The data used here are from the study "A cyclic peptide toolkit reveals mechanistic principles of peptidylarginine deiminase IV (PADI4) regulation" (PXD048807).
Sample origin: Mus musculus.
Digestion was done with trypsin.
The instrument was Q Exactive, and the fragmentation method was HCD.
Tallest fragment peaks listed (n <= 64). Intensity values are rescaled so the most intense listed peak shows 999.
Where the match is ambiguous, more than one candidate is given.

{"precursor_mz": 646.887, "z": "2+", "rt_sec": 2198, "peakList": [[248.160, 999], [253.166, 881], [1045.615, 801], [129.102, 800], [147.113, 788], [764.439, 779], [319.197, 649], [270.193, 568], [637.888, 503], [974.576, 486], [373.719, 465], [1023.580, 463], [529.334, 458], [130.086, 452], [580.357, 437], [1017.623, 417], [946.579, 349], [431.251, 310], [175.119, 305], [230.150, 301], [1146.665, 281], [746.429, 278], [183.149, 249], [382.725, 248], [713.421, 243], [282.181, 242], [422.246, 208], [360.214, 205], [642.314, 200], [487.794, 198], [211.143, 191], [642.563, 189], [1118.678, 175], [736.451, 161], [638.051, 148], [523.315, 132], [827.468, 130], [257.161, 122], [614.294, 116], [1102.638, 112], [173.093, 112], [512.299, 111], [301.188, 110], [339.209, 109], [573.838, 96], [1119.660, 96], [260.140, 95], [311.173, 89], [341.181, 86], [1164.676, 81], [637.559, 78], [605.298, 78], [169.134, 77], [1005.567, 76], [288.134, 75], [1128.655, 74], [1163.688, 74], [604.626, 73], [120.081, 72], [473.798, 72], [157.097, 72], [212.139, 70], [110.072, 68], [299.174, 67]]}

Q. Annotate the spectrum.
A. 248.160 [y2] | 253.166 [b2-NH3] | 1045.615 [b10] | 129.102 [y1-H2O] | 147.113 [y1] | 764.439 [b7] | 319.197 [y3] | 270.193 [b2] | 637.888 [precursor-H2O^2] | 974.576 [b9] | 373.719 [b7-H2O^2] | 1023.580 [y10] | 529.334 [y5] | 130.086 [y1-NH3] | 580.357 [b5] | 1017.623 [a10] | 946.579 [a9] | 431.251 [b8^2] | 230.150 [y2-H2O] | 1146.665 [b11] | 746.429 [b7-H2O] | 183.149 [internal PL-CO] | 382.725 [b7^2] | 713.421 [y7] | 282.181 [internal PLA] | 422.246 [b8-H2O^2] | 487.794 [b9^2] | 211.143 [internal PL] | 736.451 [a7] | 523.315 [b10^2] | 827.468 [y8] | 173.093 [internal AT] | 512.299 [y10^2] | 301.188 [y3-H2O] | 339.209 [b6^2] | 573.838 [b11^2] | 311.173 [internal PVN] | 1005.567 [y10-H2O] | 1128.655 [b11-H2O]

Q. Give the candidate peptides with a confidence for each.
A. LRPVNPSPLATK
P(correct): 99%
Close rivals: none close

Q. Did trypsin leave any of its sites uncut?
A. None present.

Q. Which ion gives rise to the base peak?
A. The signal at m/z 248.160 corresponds to y2, namely the last 2 residues (TK), charge 1+.

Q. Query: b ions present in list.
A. b2, b5, b6, b7, b8, b9, b10 and b11.

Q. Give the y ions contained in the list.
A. y1, y2, y3, y5, y7, y8 and y10.